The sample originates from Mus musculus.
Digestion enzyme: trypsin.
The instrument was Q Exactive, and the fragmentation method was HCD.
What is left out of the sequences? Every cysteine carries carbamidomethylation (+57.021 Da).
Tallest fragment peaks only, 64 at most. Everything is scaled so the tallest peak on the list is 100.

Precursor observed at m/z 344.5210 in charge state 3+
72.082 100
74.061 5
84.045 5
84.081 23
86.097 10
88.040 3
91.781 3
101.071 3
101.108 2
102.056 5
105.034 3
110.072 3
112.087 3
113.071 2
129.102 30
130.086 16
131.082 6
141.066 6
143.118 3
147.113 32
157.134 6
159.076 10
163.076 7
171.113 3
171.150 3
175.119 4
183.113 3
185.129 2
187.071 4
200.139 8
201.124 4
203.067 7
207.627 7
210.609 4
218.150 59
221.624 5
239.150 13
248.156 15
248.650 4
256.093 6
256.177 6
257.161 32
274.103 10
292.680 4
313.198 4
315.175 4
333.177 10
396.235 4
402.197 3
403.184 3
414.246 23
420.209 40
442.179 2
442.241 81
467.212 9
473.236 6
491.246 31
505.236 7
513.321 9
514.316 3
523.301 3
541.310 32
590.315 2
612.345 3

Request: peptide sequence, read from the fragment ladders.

The precursor's neutral mass is 1030.541 Da, given m/z 344.5210 and charge 3+.

The y series goes from the C-terminus, and its starting value is water plus a proton (19.018):
y1 147.113: +128.095 = K
y2 218.150: +71.037 = A
y3 333.177: +115.027 = D
y4 420.209: +87.032 = S
y5 491.246: +71.037 = A
y6 590.315: +99.069 = V
MH+ - last y ion: 441.23 = a gap of unknown composition

b series | from N-terminus | start H+ (1.007):
b2 256.177: +255.170 = tentatively R + V, order unknown
b3 313.198: +57.021 = G
b4 442.241: +129.043 = E
b5 541.310: +99.069 = V
b6 612.345: +71.035 = A

What the steps support is [255.170 Da]GEVASDAK; they leave the rest open.

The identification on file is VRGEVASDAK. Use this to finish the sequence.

The gap of 255.170 is VR, calculated 255.170.
Peptide mass: 1030.541 Da (calculated).

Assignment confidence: 0.99
Matched peaks: 72.08 immonium V, 74.06 y1^2, 84.05 immonium E-H2O, 84.08 immonium K-NH3, 88.04 immonium D, 101.11 immonium K, 102.06 immonium E, 112.09 immonium R-NH3, 129.10 y1-H2O, 130.09 y1-NH3, 131.08 int. AS-CO, 141.07 int. AS-H2O, 143.12 int. VA-CO, 147.11 y1, 159.08 int. AS, 171.11 int. VA, 187.07 int. GE, 200.14 y2-H2O, 201.12 y2-NH3, 203.07 int. SD, 210.61 y4^2, 218.15 y2, 221.62 b4^2, 239.15 b2-NH3, 256.09 int. ASD-H2O, 256.18 b2, 274.10 int. ASD, 313.20 b3, 333.18 y3, 402.20 y4-H2O, 403.18 y4-NH3, 414.25 a4, 420.21 y4, 442.24 b4, 473.24 y5-H2O, 491.25 y5, 523.30 b5-H2O, 541.31 b5, 590.32 y6, 612.35 b6